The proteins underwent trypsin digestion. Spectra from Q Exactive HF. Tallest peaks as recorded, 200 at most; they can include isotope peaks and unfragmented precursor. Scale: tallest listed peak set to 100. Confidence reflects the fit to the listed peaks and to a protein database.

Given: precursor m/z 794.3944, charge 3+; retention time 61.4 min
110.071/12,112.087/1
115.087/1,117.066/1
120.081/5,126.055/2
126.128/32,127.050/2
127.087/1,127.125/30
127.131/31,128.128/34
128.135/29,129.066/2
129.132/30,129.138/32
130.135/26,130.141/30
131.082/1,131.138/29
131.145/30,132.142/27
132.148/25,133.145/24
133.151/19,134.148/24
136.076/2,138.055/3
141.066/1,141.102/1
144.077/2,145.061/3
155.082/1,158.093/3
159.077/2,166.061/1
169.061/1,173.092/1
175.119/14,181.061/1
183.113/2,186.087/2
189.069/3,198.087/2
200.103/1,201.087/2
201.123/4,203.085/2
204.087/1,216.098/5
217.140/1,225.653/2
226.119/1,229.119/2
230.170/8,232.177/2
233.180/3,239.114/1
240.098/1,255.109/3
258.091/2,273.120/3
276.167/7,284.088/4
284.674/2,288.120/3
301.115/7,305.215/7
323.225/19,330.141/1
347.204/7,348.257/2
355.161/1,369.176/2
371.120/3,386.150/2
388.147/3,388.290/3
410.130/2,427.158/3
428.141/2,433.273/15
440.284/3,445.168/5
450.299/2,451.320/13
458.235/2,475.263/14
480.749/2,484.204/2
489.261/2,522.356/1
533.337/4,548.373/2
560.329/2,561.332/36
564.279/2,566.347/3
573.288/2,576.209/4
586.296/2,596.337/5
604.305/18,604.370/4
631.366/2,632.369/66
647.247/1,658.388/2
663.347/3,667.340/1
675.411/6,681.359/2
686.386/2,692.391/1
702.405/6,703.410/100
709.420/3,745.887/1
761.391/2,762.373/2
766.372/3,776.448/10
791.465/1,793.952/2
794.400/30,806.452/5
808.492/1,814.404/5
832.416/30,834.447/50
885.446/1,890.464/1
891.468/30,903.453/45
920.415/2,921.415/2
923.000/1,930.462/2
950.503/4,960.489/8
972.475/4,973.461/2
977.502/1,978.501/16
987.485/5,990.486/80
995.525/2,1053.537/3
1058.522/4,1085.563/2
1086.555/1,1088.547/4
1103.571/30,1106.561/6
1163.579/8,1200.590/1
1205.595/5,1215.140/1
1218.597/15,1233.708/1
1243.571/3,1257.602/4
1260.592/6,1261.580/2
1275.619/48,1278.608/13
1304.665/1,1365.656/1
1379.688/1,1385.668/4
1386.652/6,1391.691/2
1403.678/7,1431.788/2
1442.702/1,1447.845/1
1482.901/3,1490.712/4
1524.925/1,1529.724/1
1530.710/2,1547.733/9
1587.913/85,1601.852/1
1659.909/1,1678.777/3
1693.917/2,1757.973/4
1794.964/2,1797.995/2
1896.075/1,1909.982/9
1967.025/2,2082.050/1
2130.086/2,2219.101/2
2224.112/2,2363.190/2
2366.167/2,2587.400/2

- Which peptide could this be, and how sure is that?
  (tmtpro)-QQAAMGSQGN(deam)LSAEVEQATR
ID confidence: 99%

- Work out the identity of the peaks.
  Imm-R-NH3 = 112.087; internal-GS-CO = 117.066; reporter = 126.128; internal-GS-H2O = 127.050; reporter = 127.125; reporter = 127.131; reporter = 128.128; reporter = 128.135; reporter = 129.132; reporter = 129.138; reporter = 130.135; reporter = 130.141; internal-SA-CO = 131.082; reporter = 131.138; reporter = 131.145; reporter = 132.142; reporter = 132.148; reporter = 133.145; reporter = 133.151; reporter = 134.148; internal-SA-H2O = 141.066; internal-GS = 145.061; internal-AT-H2O = 155.082; y1-NH3 = 158.093; internal-SA = 159.077; internal-AT = 173.092; y1 = 175.119; internal-LS-H2O = 183.113; internal-QG = 186.087; internal-MG = 189.069; internal-SQ-H2O = 198.087; internal-QA = 200.103; internal-AE = 201.087; internal-LS = 201.123; internal-AM = 203.085; internal-SQ = 216.098; internal-N(deam)L = 229.119; internal-GSQ-H2O = 255.109; internal-GSQ = 273.120; y2 = 276.167; internal-SAE = 288.120; internal-QGN(deam) = 301.115; intact tag = 305.215; internal-GSQG = 330.141; y3 = 347.204; internal-SQGN(deam) = 388.147; b1 = 433.273; y4-NH3 = 458.235; y4 = 475.263; a2 = 533.337; b2 = 561.332; y5-H2O = 586.296; y5 = 604.305; a3 = 604.370; b3 = 632.369; a4 = 675.411; b4-NH3 = 686.386; b4 = 703.410; p+++ = 794.400; a5 = 806.452; y7-H2O = 814.404; y7 = 832.416; b5 = 834.447; y8-H2O = 885.446; b6 = 891.468; y8 = 903.453; a7 = 950.503; b7-H2O = 960.489; y9-H2O = 972.475; y9-NH3 = 973.461; b7 = 978.501; y9 = 990.486; y10-H2O = 1085.563; b8-H2O = 1088.547; y10 = 1103.571; b8 = 1106.561; b9 = 1163.579; y11-H2O = 1200.590; y11 = 1218.597; y12-H2O = 1257.602; b10-H2O = 1260.592; y12 = 1275.619; b10 = 1278.608; y13-H2O = 1385.668; y13-NH3 = 1386.652; b11 = 1391.691; y13 = 1403.678; y14 = 1490.712; y15-H2O = 1529.724; y15-NH3 = 1530.710; y15 = 1547.733

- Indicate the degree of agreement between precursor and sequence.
  The mass error is 0.0 ppm, as the calculated m/z is 794.3944.

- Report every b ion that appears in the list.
  b1, b2, b3, b4, b5, b6, b7, b8, b9, b10 and b11.

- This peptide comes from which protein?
  V-type proton ATPase subunit G (Atp6v1g2, F7EMR7), residues 59 to 78 (not unique: other genes encoding it, 1).

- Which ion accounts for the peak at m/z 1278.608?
  m/z 1278.608, ion b10, the first 10 residues (QQAAMGSQGN), charge 1+.